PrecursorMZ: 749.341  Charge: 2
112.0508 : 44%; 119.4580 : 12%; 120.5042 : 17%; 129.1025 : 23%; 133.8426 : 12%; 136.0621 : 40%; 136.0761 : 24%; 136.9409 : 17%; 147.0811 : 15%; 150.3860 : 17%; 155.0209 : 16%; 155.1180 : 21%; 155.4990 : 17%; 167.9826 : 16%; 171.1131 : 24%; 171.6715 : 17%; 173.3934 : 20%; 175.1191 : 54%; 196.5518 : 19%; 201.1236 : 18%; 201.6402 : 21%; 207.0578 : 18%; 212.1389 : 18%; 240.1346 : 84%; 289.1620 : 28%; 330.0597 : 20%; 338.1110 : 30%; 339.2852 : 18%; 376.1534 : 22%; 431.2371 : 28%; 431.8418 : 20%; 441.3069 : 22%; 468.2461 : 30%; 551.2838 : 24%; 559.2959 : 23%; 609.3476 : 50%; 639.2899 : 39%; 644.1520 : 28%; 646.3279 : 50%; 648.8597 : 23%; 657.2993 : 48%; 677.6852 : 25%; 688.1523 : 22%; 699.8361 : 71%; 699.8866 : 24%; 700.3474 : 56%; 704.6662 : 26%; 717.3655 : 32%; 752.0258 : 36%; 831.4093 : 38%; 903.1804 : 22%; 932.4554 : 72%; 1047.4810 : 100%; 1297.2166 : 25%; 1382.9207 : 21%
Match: S(+79.97)LGLDTNASQAAGGR (0.99)
Modifications: phosphorylation on S1
Chemical formula: C56H97N20O26P
Monoisotopic mass: 1496.6621 Da
Share of listed intensity explained: 38%
Bonds covered: 10 of 14
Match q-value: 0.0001
From protein: Raftlin-2 (Rftn2, Q8CHX7)
Residues: 429-443
What each peak is: 1047.4810 -> y11+; 240.1346 -> b3-H3PO4+; 932.4554 -> y10+; 700.3474 -> precursor-H3PO4++; 175.1191 -> y1+; 646.3279 -> y7+; 831.4093 -> y9+; 717.3655 -> y8+; 468.2461 -> b5-H3PO4+; 338.1110 -> b3+; 431.2371 -> y5+; 289.1620 -> y3+; 559.2959 -> y6+

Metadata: The specimen is from Mus musculus. Experimental condition: material: cerebellar neural progenitor cells (primary culture); extract: phosphopeptides. The protein sample was treated with trypsin for digestion. MS/MS acquired on LTQ Orbitrap Elite.